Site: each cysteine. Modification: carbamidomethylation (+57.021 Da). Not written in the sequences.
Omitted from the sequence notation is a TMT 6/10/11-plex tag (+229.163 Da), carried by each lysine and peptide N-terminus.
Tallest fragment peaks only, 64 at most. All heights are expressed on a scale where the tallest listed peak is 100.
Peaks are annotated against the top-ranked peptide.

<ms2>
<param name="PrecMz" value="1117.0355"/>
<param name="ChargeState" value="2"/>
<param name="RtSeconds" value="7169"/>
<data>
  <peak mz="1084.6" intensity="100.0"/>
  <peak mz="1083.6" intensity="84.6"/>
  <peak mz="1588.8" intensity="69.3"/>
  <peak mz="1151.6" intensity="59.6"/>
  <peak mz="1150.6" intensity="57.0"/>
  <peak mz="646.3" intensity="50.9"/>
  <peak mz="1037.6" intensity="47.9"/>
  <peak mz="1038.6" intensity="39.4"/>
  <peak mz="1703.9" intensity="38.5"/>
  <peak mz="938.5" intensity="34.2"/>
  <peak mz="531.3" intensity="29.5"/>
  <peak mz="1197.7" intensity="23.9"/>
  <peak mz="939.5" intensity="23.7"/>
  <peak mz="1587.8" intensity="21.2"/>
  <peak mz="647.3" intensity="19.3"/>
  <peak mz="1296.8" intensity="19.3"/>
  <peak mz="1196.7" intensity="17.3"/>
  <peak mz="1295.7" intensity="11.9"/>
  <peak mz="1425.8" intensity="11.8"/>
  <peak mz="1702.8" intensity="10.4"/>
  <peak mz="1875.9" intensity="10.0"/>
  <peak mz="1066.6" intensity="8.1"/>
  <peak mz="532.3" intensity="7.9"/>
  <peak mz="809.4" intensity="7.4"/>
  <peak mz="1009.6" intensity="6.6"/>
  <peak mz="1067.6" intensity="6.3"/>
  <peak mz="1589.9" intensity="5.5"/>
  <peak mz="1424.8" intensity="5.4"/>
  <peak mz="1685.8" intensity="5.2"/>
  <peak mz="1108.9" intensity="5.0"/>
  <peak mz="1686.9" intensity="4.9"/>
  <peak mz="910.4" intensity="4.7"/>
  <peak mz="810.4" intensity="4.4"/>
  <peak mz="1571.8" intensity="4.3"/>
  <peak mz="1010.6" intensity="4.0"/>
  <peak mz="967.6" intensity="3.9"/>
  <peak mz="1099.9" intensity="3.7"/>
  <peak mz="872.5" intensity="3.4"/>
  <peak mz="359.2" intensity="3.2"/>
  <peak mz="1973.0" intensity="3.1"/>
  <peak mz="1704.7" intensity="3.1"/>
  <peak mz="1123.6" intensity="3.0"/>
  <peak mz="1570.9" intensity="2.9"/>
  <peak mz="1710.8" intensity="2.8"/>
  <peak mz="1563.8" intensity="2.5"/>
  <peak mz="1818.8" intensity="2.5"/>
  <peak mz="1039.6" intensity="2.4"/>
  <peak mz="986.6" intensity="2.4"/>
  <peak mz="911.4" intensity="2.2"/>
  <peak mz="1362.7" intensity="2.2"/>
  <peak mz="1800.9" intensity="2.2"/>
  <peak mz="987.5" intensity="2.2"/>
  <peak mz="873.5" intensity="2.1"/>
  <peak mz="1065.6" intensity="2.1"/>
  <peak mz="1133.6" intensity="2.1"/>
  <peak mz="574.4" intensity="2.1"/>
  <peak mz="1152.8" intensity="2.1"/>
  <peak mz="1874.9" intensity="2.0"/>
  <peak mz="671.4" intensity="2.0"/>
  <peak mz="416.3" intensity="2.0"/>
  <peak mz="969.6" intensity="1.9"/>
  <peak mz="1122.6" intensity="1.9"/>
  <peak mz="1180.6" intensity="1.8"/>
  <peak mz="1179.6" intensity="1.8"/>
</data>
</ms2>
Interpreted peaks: y9 = 1083.6, b8 = 1150.6, b4 = 646.3, b7 = 1037.6, b7 13C = 1038.6, b6 = 938.5, b3 = 531.3, b6 13C = 939.5, y13 = 1587.8, b4 13C = 647.3, y10 = 1196.7, y11 = 1295.7, y14 = 1702.8, y9-NH3 = 1066.6, b3 13C = 532.3, b5 = 809.4, a7 = 1009.6, y9-NH3 13C = 1067.6, y12 = 1424.8, y14-NH3 = 1685.8, y14-NH3 13C = 1686.9, a6 = 910.4, b5 13C = 810.4, y7 = 872.5, b1 = 359.2, y13-NH3 = 1570.9, y8 = 986.6, y15-NH3 = 1800.9, y7 13C = 873.5, y9-H2O = 1065.6, y16 = 1874.9, y5 = 671.4, b2 = 416.3, y8-NH3 = 969.6, a8 = 1122.6, y10-NH3 = 1179.6
Candidate: EGDDYEVIPNSNFYVSR, firm
Formula: C96[13C]4H146N23[15N]O34 | Calculated mass: 2232.0538 Da | Precursor mass error: +1.2 ppm | Cleavages seen: 11 of 16 | Protein's organism: Homo sapiens | Measured neutral mass: 2232.056 Da | Order taken from the database: S11-N12, F13-R17

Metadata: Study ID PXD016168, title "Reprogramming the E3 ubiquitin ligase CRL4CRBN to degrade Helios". organism=Homo sapiens. The sample: run type: fraction series; strain: Jurkat; material: cells; health: T-cell acute lymphoblastic leukemia cell line; time: 4 hours; tmt channels: vehicle (DMSO) x3, ALV1 1 µM, ALV2 1 µM; fraction: 22. The protein sample was treated with trypsin for digestion. Setup: Orbitrap Fusion Lumos, CID. Fragment tolerance: 0.5 m/z.